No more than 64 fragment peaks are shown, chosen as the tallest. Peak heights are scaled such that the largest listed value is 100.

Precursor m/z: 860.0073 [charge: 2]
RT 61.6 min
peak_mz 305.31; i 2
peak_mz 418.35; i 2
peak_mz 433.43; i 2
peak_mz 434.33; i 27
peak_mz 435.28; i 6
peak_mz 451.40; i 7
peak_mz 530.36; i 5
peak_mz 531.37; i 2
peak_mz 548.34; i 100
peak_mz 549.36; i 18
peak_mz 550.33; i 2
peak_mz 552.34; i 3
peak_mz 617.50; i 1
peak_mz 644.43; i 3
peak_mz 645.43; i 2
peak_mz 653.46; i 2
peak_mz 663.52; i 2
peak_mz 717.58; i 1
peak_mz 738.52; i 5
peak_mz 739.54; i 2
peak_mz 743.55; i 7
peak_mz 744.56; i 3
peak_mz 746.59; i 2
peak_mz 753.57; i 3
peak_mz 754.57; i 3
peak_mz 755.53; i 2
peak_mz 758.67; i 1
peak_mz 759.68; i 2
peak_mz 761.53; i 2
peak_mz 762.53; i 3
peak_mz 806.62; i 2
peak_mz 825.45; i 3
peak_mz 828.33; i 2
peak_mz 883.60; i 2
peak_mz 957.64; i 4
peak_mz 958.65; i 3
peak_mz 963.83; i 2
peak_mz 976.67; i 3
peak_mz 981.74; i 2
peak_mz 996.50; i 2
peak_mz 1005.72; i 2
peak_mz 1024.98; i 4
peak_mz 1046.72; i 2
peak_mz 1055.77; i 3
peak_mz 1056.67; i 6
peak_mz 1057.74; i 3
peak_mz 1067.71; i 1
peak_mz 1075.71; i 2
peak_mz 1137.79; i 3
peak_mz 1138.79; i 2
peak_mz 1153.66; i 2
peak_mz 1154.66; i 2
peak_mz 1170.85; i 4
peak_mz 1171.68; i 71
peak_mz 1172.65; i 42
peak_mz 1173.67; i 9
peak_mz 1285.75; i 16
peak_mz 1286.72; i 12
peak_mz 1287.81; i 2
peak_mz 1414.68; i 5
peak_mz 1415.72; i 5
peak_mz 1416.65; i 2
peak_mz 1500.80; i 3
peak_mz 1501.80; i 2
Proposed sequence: (itraq8)-EPLVDVVDPK(itraq8) (99%)
Chemical formula: C64[13C]14H131N17[15N]2O23 | Theoretical neutral mass: 1718.0076 Da | Explained intensity: 76% | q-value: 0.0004 | Neutral mass: 1718.000 Da
Peak assignments:
ion	m/z
y1+ +K(itraq8)	451.40
y2+ +P	548.34
y3+ +D	663.52
y4+ +V	762.53
y6+ +DV	976.67
y7+ +V	1075.71
y9+ +PL	1285.75
b1+ +(itraq8)-E	434.33
b3+ +PL	644.43
b4+ +V	743.55
b6+ +DV	957.64
b7+ +V	1056.67
b8+ +D	1171.68
y2-H2O+	530.36
y8-H2O+	1170.85
b8-H2O+	1153.66
b1+ 13C	435.28
y2+ 13C	549.36
b8-H2O+ 13C	1154.66
b8+ 13C	1172.65
y9+ 13C	1286.72

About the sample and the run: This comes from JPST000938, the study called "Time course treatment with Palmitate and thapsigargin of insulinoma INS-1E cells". Sample organism: Rattus rattus. Enzyme used for proteolysis: trypsin. Fragmentation was carried out by CID, with LTQ Orbitrap Velos as the instrument. Fragment tolerance: 0.5 m/z.